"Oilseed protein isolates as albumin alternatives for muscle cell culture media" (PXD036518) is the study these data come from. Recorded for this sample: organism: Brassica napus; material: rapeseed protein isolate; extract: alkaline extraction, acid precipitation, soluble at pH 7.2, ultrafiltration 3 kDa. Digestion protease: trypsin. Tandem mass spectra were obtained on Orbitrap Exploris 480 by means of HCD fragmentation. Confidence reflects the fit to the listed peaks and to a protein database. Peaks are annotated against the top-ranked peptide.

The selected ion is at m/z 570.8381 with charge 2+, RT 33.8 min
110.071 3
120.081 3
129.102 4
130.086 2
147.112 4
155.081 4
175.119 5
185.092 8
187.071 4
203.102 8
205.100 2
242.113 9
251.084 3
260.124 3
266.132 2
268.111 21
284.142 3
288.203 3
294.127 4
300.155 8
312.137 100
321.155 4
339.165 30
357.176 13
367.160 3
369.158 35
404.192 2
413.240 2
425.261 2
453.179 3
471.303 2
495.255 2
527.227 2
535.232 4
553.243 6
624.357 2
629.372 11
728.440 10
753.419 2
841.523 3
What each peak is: 175.119 is y1; 187.071 is b2; 300.155 is b3; 413.240 is b4; 471.303 is y4; 629.372 is y6; 728.440 is y7; 841.523 is y8
Interpretation: GELLVGTPAKR (probable, 85%) or anything else (outside chance, 15%)
Chemical formula: C50H89N15O15
Error: -4.0 ppm
Observed mass: 1139.662 Da